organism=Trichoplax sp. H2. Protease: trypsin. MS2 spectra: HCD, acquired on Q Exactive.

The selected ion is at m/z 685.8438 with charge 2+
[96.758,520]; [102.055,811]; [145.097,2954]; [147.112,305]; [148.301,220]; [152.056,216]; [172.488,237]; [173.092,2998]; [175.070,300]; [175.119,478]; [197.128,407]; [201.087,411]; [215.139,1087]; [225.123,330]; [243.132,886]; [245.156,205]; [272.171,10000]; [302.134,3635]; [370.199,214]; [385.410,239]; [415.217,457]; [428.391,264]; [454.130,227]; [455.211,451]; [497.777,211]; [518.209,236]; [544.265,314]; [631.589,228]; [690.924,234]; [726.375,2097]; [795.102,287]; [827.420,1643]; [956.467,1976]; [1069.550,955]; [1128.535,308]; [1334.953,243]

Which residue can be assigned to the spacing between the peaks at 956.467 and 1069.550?
They sit 113.083 apart, and that matches leucine or isoleucine (L/I) (residue mass 113.084).

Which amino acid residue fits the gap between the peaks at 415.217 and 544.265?
The match is glutamate (E): gap 129.048, residue mass 129.043.

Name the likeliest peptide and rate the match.
TAEIETPLEDPR
Assignment confidence: secure

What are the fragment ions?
{"102.055": "E immonium", "145.097": "a2", "173.092": "b2", "175.119": "y1", "201.087": "internal-AE", "215.139": "internal-EI-CO", "225.123": "internal-EI-H2O", "243.132": "internal-EI", "272.171": "y2", "302.134": "b3", "415.217": "b4", "455.211": "internal-PLED", "544.265": "b5", "726.375": "y6", "827.420": "y7", "956.467": "y8", "1069.550": "y9"}

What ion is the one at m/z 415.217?
The peak at m/z 415.217 comes from b4, that is, the first 4 residues (TAEI), charge 1+.

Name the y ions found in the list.
y1, y2, y6, y7, y8 and y9.

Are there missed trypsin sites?
Count: 0.

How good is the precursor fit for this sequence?
The mass error is +0.4 ppm, as the calculated m/z is 685.8435.